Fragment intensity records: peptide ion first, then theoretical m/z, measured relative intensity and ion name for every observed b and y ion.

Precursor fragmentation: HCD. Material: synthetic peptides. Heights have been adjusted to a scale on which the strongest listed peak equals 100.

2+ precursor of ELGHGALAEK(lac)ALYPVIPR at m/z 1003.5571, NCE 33
175.119 9 y1
243.134 3 b2
272.172 45 y2
300.155 1 b3
385.256 11 y3
437.214 24 b4
484.324 3 y4
494.236 20 b5
539.780 1 b10²⁺
565.273 42 b6
575.299 1 b11²⁺
581.377 99 y5
678.357 26 b7
713.372 4 b13²⁺
744.440 42 y6
749.394 17 b8
853.983 19 y15²⁺
857.524 28 y7
878.437 13 b9
882.494 6 y16²⁺
928.561 47 y8
939.036 2 y17²⁺
1078.553 15 b10
1128.678 51 y9
1149.590 19 b11
1257.720 61 y10
1262.674 17 b12
1328.757 99 y11
1425.737 18 b13
1441.841 59 y12
1512.878 38 y13
1569.900 100 y14
1621.858 2 b15
1706.959 2 y15
1734.943 2 b16
1763.980 3 y16

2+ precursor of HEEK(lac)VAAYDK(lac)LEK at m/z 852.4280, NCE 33
147.113 20 y1
267.109 100 b2
276.155 24 y2
383.690 2 b6²⁺
389.239 23 y3
396.151 26 b3
419.209 2 b7²⁺
589.356 43 y4
596.267 57 b4
658.312 2 b10²⁺
695.336 49 b5
704.383 22 y5
766.373 32 b6
837.410 31 b7
867.446 26 y6
938.483 36 y7
1000.473 17 b8
1009.520 77 y8
1108.589 42 y9
1115.500 40 b9
1308.705 30 y10
1315.616 31 b10
1428.701 13 b11
1437.747 53 y11
1557.743 7 b12
1566.790 27 y12

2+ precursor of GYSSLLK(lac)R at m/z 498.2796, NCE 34
175.119 20 y1
221.092 24 b2
301.205 3 y4²⁺
308.124 4 b3
344.721 1 y5²⁺
375.235 19 y2
388.237 1 y6²⁺
395.156 1 b4
488.319 50 y3
601.403 31 y4
688.435 44 y5
775.467 100 y6

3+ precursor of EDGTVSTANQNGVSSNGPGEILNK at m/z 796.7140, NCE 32
147.113 100 y1
245.077 10 b2
261.156 40 y2
302.098 5 b3
374.240 67 y3
385.724 52 y7²⁺
403.146 16 b4
487.324 33 y4
502.214 63 b5
558.288 9 y11²⁺
589.246 10 b6
616.366 6 y5
636.333 10 y13²⁺
673.388 25 y6
693.355 6 y14²⁺
770.441 39 y7
814.405 7 y16²⁺
827.462 40 y8
849.924 8 y17²⁺
941.505 34 y9
1003.433 13 b10
1028.537 24 y10
1072.533 8 y22²⁺
1115.569 65 y11
1117.476 2 b11
1174.497 13 b12
1214.638 3 y12
1271.659 2 y13

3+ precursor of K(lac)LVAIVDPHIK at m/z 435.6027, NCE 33
147.113 38 y1
247.658 17 y4²⁺
260.197 18 y2
314.207 30 b2
397.256 23 y3
413.276 57 b3
484.313 44 b4
494.309 100 y4
597.397 13 b5
609.336 17 y5
708.404 15 y6
821.488 6 y7
892.525 8 y8

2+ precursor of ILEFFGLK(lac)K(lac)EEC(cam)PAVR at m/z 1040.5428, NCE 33
175.119 71 y1
227.175 95 b2
274.187 10 y2
345.224 6 y3
356.218 85 b3
442.277 100 y4
503.286 12 b4
630.816 88 y9²⁺
707.376 9 b6
1430.731 48 y11

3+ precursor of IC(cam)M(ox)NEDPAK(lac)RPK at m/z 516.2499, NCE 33
147.113 7 y1
244.166 18 y2
336.214 2 y5²⁺
384.740 100 y6²⁺
400.267 12 y3
442.253 5 y7²⁺
506.775 3 y8²⁺
563.796 10 y9²⁺
600.383 29 y4
637.314 16 y10²⁺
671.420 27 y5
768.473 94 y6
883.500 18 y7
1012.542 6 y8
1126.585 8 y9